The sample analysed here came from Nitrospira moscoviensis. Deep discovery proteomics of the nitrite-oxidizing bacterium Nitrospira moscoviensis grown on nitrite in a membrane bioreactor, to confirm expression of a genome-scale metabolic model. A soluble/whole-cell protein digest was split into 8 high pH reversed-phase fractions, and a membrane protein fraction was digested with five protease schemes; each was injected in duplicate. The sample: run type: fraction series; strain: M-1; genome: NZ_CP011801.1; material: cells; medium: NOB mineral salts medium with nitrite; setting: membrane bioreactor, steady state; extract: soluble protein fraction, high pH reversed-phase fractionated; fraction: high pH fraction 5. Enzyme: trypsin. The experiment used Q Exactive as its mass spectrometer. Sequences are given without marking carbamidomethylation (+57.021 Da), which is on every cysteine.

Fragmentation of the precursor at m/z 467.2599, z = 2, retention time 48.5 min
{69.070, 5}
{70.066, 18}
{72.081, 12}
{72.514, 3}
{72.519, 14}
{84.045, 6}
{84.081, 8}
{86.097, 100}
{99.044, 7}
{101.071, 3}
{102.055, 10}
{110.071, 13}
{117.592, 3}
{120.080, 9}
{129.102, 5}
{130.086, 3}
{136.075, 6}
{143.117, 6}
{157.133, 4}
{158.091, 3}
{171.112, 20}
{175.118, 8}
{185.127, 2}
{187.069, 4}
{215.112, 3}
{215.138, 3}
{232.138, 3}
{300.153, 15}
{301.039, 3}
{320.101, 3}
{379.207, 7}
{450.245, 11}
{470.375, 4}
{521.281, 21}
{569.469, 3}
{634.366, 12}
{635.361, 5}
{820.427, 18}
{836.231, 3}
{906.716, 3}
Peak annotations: 175.118: y1+ +R, 232.138: y2+ +G, 379.207: y3+ +F, 450.245: y4+ +A, 521.281: y5+ +A, 634.366: y6+ +L, 820.427: y8+ +GE, 171.112: b2+ +IG, 300.153: b3+ +E, 158.091: y1-NH3+, 215.112: y2-NH3+, 143.117: a2+, 157.133: int(LA-CO), 185.127: int(LA), 187.069: int(GE), 84.045: immonium E-H2O, 86.097: immonium L/I, 102.055: immonium E, 120.080: immonium F
Candidates:
- IGELAAFGR | 99%
PTMs: none
Molecular formula: C42H68N12O12
Precursor error: -2.9 ppm
Explained intensity: 67%
Backbone bonds with an ion: 8 of 8
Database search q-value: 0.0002
Source protein: Riboflavin biosynthesis protein (ribF, A0A0K2GC60)
Residues whose order the peaks leave open: none